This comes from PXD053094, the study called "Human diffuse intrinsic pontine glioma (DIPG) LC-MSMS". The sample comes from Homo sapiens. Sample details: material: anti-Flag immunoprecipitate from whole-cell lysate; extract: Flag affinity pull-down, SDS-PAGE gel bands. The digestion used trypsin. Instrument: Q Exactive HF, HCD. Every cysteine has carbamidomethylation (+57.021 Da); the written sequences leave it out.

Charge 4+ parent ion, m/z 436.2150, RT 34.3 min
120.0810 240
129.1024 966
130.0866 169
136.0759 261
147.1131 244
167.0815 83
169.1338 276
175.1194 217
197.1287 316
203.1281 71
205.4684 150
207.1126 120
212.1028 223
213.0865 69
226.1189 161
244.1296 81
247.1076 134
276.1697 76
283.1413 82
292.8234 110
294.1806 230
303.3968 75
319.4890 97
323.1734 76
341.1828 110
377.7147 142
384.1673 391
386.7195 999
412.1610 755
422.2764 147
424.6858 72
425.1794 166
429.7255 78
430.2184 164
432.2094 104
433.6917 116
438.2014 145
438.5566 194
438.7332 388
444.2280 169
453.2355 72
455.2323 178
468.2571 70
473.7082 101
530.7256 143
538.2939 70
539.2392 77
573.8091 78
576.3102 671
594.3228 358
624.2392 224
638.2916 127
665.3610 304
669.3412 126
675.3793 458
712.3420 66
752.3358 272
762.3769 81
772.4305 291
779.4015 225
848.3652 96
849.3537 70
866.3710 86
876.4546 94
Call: (-18.01)-EYHPDKNPNAGDKFK [fair]
Fragment assignments: Imm-F = 120.0810, y1-H2O+ = 129.1024, y1-NH3+ = 130.0866, Imm-Y = 136.0759, y1+ = 147.1131, y3-NH3++ = 203.1281, internal NP = 212.1028, internal PD = 213.0865, internal DK = 244.1296, a2+ = 247.1076, y2-H2O+ = 276.1697, internal PNA = 283.1413, y8+++ = 292.8234, y2+ = 294.1806, internal PDK = 341.1828, a3+ = 384.1673, b3+ = 412.1610, y3+ = 422.2764, b7-H2O++ = 424.6858, b7-NH3++ = 425.1794, y8-H2O++ = 429.7255, y8-NH3++ = 430.2184, b7++ = 433.6917, y8++ = 438.7332, y12+++ = 444.2280, b8-NH3++ = 473.7082, b9-NH3++ = 530.7256, b9++ = 539.2392, y5-H2O+ = 576.3102, y5+ = 594.3228, b5+ = 624.2392, y6+ = 665.3610, b6+ = 752.3358, y7-NH3+ = 762.3769, y7+ = 779.4015, b7-H2O+ = 848.3652, b7-NH3+ = 849.3537, b7+ = 866.3710, y8+ = 876.4546